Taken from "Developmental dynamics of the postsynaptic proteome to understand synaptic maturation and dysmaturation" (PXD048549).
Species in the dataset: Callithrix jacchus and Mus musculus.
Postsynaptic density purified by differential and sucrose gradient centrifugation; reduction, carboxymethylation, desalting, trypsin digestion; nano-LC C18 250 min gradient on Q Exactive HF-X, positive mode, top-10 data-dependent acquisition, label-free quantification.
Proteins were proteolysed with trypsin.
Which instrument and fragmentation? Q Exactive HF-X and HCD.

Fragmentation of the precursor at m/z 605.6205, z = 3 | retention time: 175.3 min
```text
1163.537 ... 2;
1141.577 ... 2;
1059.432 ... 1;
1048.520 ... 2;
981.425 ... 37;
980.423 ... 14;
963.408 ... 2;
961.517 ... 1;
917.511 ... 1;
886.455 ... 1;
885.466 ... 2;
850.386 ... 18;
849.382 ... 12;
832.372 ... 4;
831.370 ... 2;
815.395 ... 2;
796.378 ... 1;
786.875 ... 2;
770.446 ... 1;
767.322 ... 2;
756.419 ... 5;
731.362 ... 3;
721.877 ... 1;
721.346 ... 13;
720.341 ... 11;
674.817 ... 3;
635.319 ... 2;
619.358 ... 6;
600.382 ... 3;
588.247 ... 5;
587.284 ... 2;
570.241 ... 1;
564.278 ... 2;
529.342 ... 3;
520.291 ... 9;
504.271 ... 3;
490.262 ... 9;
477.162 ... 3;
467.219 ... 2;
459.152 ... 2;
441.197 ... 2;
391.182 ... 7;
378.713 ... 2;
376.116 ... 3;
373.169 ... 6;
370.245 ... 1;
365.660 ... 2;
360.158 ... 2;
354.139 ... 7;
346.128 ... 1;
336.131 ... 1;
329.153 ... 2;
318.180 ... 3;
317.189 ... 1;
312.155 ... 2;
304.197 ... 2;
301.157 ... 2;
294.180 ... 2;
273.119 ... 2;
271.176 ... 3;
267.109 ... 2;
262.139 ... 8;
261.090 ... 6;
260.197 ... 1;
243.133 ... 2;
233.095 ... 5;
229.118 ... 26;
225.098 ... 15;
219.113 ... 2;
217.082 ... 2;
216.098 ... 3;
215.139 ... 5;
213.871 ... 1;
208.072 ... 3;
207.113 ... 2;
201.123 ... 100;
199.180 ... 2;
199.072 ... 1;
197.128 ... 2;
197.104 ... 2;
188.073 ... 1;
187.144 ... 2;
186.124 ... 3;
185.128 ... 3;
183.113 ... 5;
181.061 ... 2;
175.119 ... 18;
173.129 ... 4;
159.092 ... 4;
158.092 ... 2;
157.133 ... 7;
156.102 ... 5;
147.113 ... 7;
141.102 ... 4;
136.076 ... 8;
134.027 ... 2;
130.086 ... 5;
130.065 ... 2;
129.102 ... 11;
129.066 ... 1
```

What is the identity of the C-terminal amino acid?
The residue is arginine (R).

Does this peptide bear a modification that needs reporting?
No, none to report.

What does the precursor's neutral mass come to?
Computed: 1813.840 Da. Method: (m/z − 1.00728) × 3.

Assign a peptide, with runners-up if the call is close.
{"SHELGQDYEHVTMLR": 0.99}

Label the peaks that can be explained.
175.119 (y1) | 225.098 (b2) | 520.291 (y4) | 136.076 (Y immonium) | 354.139 (b3) | 619.358 (y5) | 756.419 (y6) | 271.176 (y2-NH3) | 674.817 (y11^2) | 731.362 (y12^2) | 885.466 (y7) | 378.713 (y6^2) | 467.219 (b4) | 197.104 (a2) | 767.322 (b7) | 158.092 (y1-NH3) | 1048.520 (y8) | 1163.537 (y9) | 786.875 (y13-H2O^2) | 1059.432 (b9) | 336.131 (b3-H2O)

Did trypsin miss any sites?
No, none.